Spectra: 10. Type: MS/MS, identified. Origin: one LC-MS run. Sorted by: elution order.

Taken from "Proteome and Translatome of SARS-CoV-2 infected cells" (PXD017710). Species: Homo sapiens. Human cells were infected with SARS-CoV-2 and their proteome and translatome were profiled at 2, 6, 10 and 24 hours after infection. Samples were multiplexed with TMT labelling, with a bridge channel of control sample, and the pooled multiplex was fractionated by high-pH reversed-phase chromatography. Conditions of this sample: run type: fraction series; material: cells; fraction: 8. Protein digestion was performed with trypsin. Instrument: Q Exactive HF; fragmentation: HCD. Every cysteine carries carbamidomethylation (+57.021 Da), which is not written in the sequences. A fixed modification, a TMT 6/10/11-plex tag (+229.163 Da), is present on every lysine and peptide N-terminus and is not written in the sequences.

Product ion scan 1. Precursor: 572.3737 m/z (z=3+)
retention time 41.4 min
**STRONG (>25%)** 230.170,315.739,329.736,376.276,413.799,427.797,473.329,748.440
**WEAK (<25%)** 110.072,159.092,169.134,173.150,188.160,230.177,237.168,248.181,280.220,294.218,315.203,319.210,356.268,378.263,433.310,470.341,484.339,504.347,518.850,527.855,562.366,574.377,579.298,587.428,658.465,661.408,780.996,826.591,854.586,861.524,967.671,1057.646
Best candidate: KAPVISSTPK, 99%
Monoisotopic mass: 1714.0961 Da | Mass error: +1.8 ppm | Explained intensity: 66% | Precursor neutral mass: 1714.099 Da
What each peak is: 230.170 (tag ion) | 237.168 (y2^2) | 294.218 (b1^2) | 329.736 (b2^2) | 376.276 (y1) | 378.263 (b3^2) | 427.797 (b4^2) | 473.329 (y2) | 484.339 (b5^2) | 518.850 (b6-18^2) | 527.855 (b6^2) | 562.366 (b7-18^2) | 574.377 (y3) | 587.428 (b1) | 658.465 (b2) | 661.408 (y4) | 748.440 (y5) | 826.591 (a4) | 854.586 (b4) | 861.524 (y6) | 967.671 (b5) | 1057.646 (y8)

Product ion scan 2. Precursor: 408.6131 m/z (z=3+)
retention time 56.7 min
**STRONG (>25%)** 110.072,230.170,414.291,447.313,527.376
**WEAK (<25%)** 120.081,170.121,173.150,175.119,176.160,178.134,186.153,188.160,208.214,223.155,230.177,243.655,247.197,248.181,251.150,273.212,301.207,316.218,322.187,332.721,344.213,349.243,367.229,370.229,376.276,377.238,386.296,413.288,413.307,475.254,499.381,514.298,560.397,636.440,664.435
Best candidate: ALLHIAK, 98%
Monoisotopic mass: 1222.8167 Da | Mass error: +0.6 ppm | Explained intensity: 79% | Precursor neutral mass: 1222.817 Da
What each peak is: 110.072 (immonium H) | 223.155 (internal-LH-28) | 230.170 (tag ion) | 251.150 (internal-LH) | 273.212 (a1) | 301.207 (b1) | 322.187 (internal-HIA) | 332.721 (b4^2) | 376.276 (y1) | 386.296 (a2) | 414.291 (b2) | 447.313 (y2) | 499.381 (a3) | 527.376 (b3) | 560.397 (y3) | 636.440 (a4) | 664.435 (b4)

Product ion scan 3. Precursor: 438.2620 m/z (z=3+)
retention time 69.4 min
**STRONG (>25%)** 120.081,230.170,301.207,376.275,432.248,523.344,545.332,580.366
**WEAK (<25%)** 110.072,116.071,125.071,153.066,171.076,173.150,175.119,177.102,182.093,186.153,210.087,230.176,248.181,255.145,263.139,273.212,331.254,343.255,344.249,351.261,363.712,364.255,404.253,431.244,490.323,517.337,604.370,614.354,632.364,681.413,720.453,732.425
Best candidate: AMLSTGFK, 99%
Monoisotopic mass: 1311.7626 Da | Mass error: +1.2 ppm | Explained intensity: 80% | Precursor neutral mass: 1311.764 Da
What each peak is: 120.081 (immonium F) | 230.170 (tag ion) | 273.212 (a1) | 301.207 (b1) | 376.275 (y1) | 404.253 (a2) | 432.248 (b2) | 517.337 (a3) | 523.344 (y2) | 545.332 (b3) | 580.366 (y3) | 604.370 (a4) | 614.354 (b4-18) | 632.364 (b4) | 681.413 (y4)

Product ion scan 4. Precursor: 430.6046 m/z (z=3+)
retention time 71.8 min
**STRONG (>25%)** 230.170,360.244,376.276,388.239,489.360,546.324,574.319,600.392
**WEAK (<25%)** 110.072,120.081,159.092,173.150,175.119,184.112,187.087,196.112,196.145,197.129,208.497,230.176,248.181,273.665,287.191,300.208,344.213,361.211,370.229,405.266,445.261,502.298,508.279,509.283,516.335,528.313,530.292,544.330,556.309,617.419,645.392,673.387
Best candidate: GTWVQLK, 99%
Monoisotopic mass: 1288.7909 Da | Mass error: +0.8 ppm | Explained intensity: 76% | Precursor neutral mass: 1288.792 Da
What each peak is: 159.092 (immonium W) | 230.170 (tag ion) | 287.191 (b1) | 360.244 (a2) | 370.229 (b2-18) | 376.276 (y1) | 388.239 (b2) | 489.360 (y2) | 546.324 (a3) | 556.309 (b3-18) | 574.319 (b3) | 600.392 (y3-17) | 617.419 (y3) | 645.392 (a4) | 673.387 (b4)

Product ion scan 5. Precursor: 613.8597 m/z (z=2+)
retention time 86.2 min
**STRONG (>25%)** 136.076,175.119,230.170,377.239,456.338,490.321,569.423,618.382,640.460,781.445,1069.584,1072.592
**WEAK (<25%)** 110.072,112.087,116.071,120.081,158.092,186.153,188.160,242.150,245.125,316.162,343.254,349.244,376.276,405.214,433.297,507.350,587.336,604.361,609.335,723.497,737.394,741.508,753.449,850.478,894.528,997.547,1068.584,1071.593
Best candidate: FIQYLASR, 99%
Monoisotopic mass: 1225.7022 Da | Mass error: +2.2 ppm | Explained intensity: 60% | Precursor neutral mass: 1225.705 Da
What each peak is: 112.087 (immonium R-17) | 120.081 (immonium F) | 136.076 (immonium Y) | 158.092 (y1-17) | 175.119 (y1) | 230.170 (tag ion) | 242.150 (internal-IQ) | 245.125 (y2-17) | 316.162 (y3-17) | 349.244 (a1) | 377.239 (b1) | 405.214 (internal-IQY) | 490.321 (b2) | 609.335 (y5) | 618.382 (b3) | 737.394 (y6) | 753.449 (a4) | 781.445 (b4) | 850.478 (y7) | 894.528 (b5)

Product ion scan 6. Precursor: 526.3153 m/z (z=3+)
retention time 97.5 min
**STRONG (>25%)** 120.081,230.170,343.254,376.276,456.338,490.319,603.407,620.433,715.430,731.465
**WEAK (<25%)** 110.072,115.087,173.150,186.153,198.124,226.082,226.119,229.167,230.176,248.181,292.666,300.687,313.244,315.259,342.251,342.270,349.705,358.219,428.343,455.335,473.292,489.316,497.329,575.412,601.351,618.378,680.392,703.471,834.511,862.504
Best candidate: LIFQMPQNK, 99%
Monoisotopic mass: 1575.9213 Da | Mass error: +1.8 ppm | Explained intensity: 87% | Precursor neutral mass: 1575.924 Da
What each peak is: 120.081 (immonium F) | 198.124 (internal-PQ-28) | 226.119 (internal-PQ) | 230.170 (tag ion) | 315.259 (a1) | 343.254 (b1) | 349.705 (y4-17^2) | 358.219 (y4^2) | 376.276 (y1) | 428.343 (a2) | 456.338 (b2) | 473.292 (y2-17) | 490.319 (y2) | 575.412 (a3) | 601.351 (y3-17) | 603.407 (b3) | 618.378 (y3) | 703.471 (a4) | 715.430 (y4) | 731.465 (b4) | 834.511 (a5) | 862.504 (b5)

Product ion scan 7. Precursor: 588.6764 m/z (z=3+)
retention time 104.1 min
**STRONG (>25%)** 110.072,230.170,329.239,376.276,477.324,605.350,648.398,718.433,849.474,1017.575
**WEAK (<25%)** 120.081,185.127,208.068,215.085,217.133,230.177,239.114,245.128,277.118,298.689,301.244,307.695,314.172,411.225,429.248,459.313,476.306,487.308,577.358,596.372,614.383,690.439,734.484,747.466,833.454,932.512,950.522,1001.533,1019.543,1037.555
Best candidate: VFELMTSLHTK, 99%
Monoisotopic mass: 1763.0057 Da | Mass error: +0.9 ppm | Explained intensity: 78% | Precursor neutral mass: 1763.007 Da
What each peak is: 110.072 (immonium H) | 120.081 (immonium F) | 230.170 (tag ion) | 239.114 (internal-HT) | 277.118 (internal-FE) | 298.689 (y3-18^2) | 301.244 (a1) | 307.695 (y3^2) | 329.239 (b1) | 376.276 (y1) | 459.313 (y2-18) | 476.306 (b2) | 477.324 (y2) | 577.358 (a3) | 596.372 (y3-18) | 605.350 (b3) | 614.383 (y3) | 690.439 (a4) | 718.433 (b4) | 849.474 (b5) | 932.512 (b6-18) | 950.522 (b6) | 1019.543 (b7-18) | 1037.555 (b7)

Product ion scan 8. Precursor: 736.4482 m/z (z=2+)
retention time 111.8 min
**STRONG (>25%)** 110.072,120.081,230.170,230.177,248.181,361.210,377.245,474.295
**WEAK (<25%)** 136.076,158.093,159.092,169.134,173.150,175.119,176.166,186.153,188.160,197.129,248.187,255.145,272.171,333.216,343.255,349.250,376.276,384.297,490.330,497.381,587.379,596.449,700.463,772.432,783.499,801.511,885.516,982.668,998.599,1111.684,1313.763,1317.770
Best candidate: MILLTLTGQPR, 99%
Monoisotopic mass: 1470.8795 Da | Mass error: +1.6 ppm | Explained intensity: 43% | Precursor neutral mass: 1470.882 Da
What each peak is: 158.093 (y1-17) | 175.119 (y1) | 230.170 (tag ion) | 255.145 (y2-17) | 272.171 (y2) | 333.216 (a1) | 361.210 (b1) | 474.295 (b2) | 587.379 (b3) | 700.463 (b4) | 772.432 (y7) | 783.499 (b5-18) | 801.511 (b5) | 885.516 (y8) | 998.599 (y9) | 1111.684 (y10)

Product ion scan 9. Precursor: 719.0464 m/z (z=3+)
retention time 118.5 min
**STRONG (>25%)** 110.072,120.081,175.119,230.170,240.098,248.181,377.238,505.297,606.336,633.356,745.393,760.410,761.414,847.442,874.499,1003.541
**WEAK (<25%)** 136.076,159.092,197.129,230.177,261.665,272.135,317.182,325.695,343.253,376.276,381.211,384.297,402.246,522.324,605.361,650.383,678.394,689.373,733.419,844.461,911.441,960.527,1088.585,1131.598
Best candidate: FQQQLEQLSAM(+15.99)GFLNR, 99%
Monoisotopic mass: 2154.1095 Da | Mass error: +3.7 ppm | Explained intensity: 67% | Precursor neutral mass: 2154.117 Da
What each peak is: 120.081 (immonium F) | 175.119 (y1) | 230.170 (tag ion) | 272.135 (y2-17) | 377.238 (b1) | 402.246 (y3) | 505.297 (b2) | 605.361 (a3) | 606.336 (y5) | 633.356 (b3) | 689.373 (y6-64) | 733.419 (a4) | 760.410 (y7-64) | 761.414 (b4) | 847.442 (y8-64) | 874.499 (b5) | 911.441 (y8) | 960.527 (y9-64) | 1003.541 (b6) | 1088.585 (y10-64) | 1131.598 (b7)

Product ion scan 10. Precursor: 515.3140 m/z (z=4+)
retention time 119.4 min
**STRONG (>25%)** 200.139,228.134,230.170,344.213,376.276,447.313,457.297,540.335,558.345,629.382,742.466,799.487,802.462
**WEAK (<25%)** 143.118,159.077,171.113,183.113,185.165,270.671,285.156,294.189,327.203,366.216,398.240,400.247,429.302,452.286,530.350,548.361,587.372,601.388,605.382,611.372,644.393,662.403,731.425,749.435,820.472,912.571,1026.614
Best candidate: NLTALGLNLVASGGTAK, 99%
Monoisotopic mass: 2057.2250 Da | Mass error: +0.9 ppm | Explained intensity: 95% | Precursor neutral mass: 2057.227 Da
What each peak is: 143.118 (internal-LG-28) | 159.077 (internal-AS) | 171.113 (internal-LG) | 200.139 (internal-LN-28) | 228.134 (internal-LN) | 230.170 (tag ion) | 285.156 (internal-GLN) | 294.189 (y4-18^2) | 327.203 (internal-NLV) | 344.213 (b1) | 366.216 (y6-18^2) | 376.276 (y1) | 398.240 (internal-LGLN) | 429.302 (a2) | 447.313 (y2) | 457.297 (b2) | 530.350 (a3) | 540.335 (b3-18) | 548.361 (y3) | 558.345 (b3) | 587.372 (y4-18) | 601.388 (a4) | 605.382 (y4) | 611.372 (b4-18) | 629.382 (b4) | 644.393 (y5-18) | 662.403 (y5) | 731.425 (y6-18) | 742.466 (b5) | 749.435 (y6) | 799.487 (b6) | 802.462 (y7-18) | 820.472 (y7) | 912.571 (b7) | 1026.614 (b8)